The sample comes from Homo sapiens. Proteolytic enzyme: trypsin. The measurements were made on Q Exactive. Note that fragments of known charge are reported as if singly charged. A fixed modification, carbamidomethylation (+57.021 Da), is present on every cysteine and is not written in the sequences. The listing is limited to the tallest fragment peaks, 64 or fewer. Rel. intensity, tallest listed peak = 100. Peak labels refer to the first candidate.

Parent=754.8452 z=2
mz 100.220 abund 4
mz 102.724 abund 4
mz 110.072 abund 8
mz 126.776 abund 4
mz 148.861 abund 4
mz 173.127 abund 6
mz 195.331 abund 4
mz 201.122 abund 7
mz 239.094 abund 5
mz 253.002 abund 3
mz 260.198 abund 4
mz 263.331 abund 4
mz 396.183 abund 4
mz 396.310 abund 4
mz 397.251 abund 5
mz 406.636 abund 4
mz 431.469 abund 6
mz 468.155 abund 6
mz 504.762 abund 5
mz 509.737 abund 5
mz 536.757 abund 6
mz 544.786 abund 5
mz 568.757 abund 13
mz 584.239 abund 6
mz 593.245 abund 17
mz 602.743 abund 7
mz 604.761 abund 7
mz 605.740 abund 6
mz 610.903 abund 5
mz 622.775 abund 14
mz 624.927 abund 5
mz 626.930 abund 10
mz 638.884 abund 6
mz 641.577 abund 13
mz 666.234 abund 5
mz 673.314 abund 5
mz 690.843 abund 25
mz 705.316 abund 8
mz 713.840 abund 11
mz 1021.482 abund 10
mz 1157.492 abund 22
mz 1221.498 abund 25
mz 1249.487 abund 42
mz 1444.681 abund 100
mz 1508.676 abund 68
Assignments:
110.07  Imm-H
173.13  a2
201.12  b2
260.20  y2
397.25  y3
536.76  y9-CH4SO 2+
568.76  y9 2+
705.32  y12 2+
1021.48  y8
1221.50  a11
1249.49  b11
1508.68  p
Possible peptides:
  VTGDDSM[+15.9949]RM[+15.9949]SHLK 99%
Calculated mass: 1507.6759 Da | Intensity explained: 38% | Bond coverage: 6 of 12 | Organism: Homo sapiens